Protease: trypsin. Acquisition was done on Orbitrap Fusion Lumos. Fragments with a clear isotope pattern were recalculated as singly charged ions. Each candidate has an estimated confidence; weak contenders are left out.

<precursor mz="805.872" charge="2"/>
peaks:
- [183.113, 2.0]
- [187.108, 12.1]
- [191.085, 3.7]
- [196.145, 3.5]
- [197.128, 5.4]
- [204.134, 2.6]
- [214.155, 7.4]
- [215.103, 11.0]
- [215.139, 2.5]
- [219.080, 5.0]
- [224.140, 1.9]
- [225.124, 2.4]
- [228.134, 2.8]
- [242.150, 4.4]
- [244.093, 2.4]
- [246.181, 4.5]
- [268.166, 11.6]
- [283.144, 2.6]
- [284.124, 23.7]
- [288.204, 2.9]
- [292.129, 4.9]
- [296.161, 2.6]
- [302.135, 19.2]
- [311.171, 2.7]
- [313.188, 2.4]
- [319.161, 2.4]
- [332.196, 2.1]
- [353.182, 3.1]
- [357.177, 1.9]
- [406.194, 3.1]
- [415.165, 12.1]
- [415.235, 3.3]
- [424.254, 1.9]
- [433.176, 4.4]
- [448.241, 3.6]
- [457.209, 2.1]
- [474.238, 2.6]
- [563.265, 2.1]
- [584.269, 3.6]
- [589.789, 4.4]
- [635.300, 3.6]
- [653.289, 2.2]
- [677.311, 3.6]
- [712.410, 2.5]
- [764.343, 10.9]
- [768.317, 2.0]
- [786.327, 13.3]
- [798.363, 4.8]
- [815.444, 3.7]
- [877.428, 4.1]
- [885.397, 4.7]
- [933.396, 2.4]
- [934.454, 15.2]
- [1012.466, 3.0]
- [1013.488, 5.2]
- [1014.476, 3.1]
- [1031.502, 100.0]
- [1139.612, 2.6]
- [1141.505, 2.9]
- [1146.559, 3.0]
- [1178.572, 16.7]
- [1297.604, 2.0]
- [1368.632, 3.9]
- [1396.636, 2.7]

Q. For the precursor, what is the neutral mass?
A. Result 1609.729 Da; calc: (m/z − 1.00728) × 2.

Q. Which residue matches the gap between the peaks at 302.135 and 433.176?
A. It works out to 131.041, which fits methionine (M) (residue mass 131.040).

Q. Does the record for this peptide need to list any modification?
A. Negative.

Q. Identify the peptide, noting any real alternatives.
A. DVSMFPGLSNDSDVK
Estimated probability: 99%

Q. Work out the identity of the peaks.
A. y2 (246.181); y4 (448.241); y5 (563.265); y6 (677.311); y7 (764.343); y8 (877.428); y9 (934.454); y10 (1031.502); y11 (1178.572); y11++ (589.789); y13 (1396.636); b2 (215.103); b3 (302.135); b4 (433.176); y10-H2O (1013.488); y10-NH3 (1014.476); b3-H2O (284.124); b4-H2O (415.165); a2 (187.108); SM-CO internal (191.085); SM internal (219.080); PGL internal (268.166); FPGL internal (415.235); PGLSND internal (584.269)

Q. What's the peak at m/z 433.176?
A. The peak at m/z 433.176 belongs to b4, i.e. the first 4 residues (DVSM), charge 1+.